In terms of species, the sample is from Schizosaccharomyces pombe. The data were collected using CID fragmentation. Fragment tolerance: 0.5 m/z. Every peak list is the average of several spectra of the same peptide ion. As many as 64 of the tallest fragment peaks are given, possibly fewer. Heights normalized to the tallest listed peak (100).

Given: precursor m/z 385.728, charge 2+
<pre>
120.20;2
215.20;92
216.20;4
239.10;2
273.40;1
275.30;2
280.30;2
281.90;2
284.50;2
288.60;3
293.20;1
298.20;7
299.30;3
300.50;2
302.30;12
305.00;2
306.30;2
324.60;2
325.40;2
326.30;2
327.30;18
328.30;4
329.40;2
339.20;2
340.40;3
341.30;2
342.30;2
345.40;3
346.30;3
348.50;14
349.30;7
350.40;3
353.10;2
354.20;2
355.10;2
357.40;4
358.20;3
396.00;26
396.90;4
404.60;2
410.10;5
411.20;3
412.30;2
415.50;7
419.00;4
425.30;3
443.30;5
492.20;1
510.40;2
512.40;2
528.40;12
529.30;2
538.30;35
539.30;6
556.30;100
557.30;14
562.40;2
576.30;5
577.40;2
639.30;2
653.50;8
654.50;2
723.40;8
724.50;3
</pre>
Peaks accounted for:
| m/z | ion |
|---|---|
| 215.20 | y2 |
| 538.30 | y5 |
| 346.30 | b3 |
| 443.30 | b4 |
| 556.30 | b5 |
| 653.50 | b6 |
| 528.40 | a5 |
| 539.30 | y5 13C |
| 557.30 | b5 13C |
| 654.50 | b6 13C |
Match: MTIPIPV - very high, 99%
Formula: C36H63N7O9S
Theoretical neutral mass: 769.4408 Da
Explained intensity: 57%
Backbone bonds with an ion: 5 of 6
Organism: Schizosaccharomyces pombe
Order not fixed by the main ion series: M1-T2